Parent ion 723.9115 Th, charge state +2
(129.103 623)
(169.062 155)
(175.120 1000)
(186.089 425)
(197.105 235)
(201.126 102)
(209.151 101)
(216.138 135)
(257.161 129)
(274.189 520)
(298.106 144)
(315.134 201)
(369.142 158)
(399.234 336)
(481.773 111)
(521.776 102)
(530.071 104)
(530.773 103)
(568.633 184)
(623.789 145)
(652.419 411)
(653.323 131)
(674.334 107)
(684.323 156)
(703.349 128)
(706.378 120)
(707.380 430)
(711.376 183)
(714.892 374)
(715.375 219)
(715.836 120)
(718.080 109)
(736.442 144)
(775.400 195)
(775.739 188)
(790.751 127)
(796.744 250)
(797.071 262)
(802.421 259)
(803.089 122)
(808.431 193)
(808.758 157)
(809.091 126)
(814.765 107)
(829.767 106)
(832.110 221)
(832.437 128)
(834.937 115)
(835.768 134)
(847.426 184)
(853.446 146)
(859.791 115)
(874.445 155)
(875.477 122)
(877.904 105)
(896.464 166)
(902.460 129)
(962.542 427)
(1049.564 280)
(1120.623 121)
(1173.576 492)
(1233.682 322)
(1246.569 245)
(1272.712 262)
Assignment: GRLASPEYVSIVR
ID confidence: 99%
Mods: none
Elemental formula: C64H107N19O19
Calculated mass: 1445.7991 Da
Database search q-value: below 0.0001
Organism: Acididesulfobacillus acetoxydans
Measured neutral mass: 1445.808 Da
Ion assignments: 175.120 y1, 274.189 y2, 736.442 y6, 962.542 y8, 481.773 y8^2, 1049.564 y9, 1120.623 y10, 1233.682 y11, 711.376 b7, 874.445 b8, 530.773 b10^2, 1272.712 b12, 257.161 y2-NH3, 197.105 b2-NH3, 521.776 b10-H2O^2, 714.892 precursor-H2O^2

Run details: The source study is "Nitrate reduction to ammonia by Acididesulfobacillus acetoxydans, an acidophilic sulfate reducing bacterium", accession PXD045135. Species: Acididesulfobacillus acetoxydans. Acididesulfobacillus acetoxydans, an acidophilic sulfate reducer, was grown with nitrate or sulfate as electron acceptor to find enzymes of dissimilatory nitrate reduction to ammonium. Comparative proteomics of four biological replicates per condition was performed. Sample conditions: strain: DSM 29876; material: cells; medium: anoxic basal medium with glycerol and yeast extract; time: mid-exponential phase; treatment: sulfate as electron acceptor (20 mM sulfate). Protease: trypsin. Measured on Orbitrap Exploris 480 (HCD).